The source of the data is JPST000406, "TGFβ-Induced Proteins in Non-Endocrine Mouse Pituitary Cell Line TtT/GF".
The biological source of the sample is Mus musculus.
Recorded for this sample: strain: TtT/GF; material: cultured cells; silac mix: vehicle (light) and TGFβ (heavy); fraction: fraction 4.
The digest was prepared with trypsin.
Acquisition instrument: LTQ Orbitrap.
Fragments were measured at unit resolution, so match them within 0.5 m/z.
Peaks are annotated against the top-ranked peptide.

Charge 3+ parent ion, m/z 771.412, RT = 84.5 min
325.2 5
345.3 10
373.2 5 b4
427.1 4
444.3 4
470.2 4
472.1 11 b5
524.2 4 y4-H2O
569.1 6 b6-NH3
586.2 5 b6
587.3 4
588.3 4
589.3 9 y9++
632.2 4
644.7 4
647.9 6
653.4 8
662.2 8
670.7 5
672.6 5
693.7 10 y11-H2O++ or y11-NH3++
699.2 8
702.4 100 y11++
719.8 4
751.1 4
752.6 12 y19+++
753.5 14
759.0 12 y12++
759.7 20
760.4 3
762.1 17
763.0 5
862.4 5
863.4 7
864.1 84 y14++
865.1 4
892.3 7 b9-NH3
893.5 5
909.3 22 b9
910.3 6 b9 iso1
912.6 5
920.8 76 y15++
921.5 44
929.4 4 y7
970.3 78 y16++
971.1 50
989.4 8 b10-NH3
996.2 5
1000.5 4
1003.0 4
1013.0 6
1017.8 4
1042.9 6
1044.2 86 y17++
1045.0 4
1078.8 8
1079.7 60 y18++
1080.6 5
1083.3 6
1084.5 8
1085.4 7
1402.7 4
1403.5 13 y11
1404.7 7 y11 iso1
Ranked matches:
* GPAFVNPLIPENK(+6.02)EEEELFK(+6.02) | 99%
Modifications: a heavy SILAC label on K13 and a heavy SILAC label on K20
Bonds covered: 10 of 19
Protein: Acyl-coenzyme A thioesterase 9, mitochondrial (Acot9, Q9R0X4)
Taxon: Mus musculus
Order not fixed by the main ion series: P7-L8, P10-E11, N12-K13, E14-K20